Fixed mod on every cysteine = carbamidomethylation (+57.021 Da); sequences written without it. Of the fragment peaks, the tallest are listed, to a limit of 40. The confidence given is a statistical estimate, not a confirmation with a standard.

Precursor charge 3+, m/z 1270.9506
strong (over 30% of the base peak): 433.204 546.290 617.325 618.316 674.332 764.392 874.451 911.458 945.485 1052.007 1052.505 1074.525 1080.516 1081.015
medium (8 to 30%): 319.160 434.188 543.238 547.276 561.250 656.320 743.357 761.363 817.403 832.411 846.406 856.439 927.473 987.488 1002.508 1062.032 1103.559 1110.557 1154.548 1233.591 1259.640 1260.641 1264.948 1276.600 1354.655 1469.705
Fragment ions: 319.160 y3 +DGK | 433.204 y4 +N | 546.290 y5 +L | 617.325 y6 +A | 764.392 y7 +F | 911.458 y8 +F | 1074.525 y9 +Y | 1052.007 y19^2 | 1080.516 y20^2 +G | 1276.600 y24^2 | 1354.655 y26^2 +GV | 561.250 b6 | 674.332 b7 +L | 761.363 b8 +S | 874.451 b9 +L | 945.485 b10 +A | 1002.508 b11 +G | 1103.559 b12 +T | 1259.640 b14 +GV | 543.238 b6-H2O | 656.320 b7-H2O | 743.357 b8-H2O | 856.439 b9-H2O | 927.473 b10-H2O | 1264.948 parent-H2O^3 | 1052.505 y19^2 13C | 1081.015 y20^2 13C | 1260.641 b14 13C
Plausible peptides:
* ISSSDALSLAGTGVSGTFGPPAFVSETEAYFFALNDGK (confidence 0.90)
Theoretical neutral mass: 3809.8312 Da
Cleavages seen: 17 of 37
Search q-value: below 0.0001
Observed mass: 3809.830 Da
Stretches of unproven order: I1-A6, G13-V14, S15-F18, P20-A29, D36-K38

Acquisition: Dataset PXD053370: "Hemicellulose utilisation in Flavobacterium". The biological source of the sample is Flavobacterium sp. F52. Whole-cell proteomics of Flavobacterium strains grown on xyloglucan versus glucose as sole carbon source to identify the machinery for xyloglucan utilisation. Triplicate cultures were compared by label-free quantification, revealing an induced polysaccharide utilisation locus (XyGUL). Sample conditions: strain: DSM2064 (UW101); material: whole cells; medium: minimal A medium with xyloglucan. Proteins were digested with trypsin. Recorded on Orbitrap Fusion.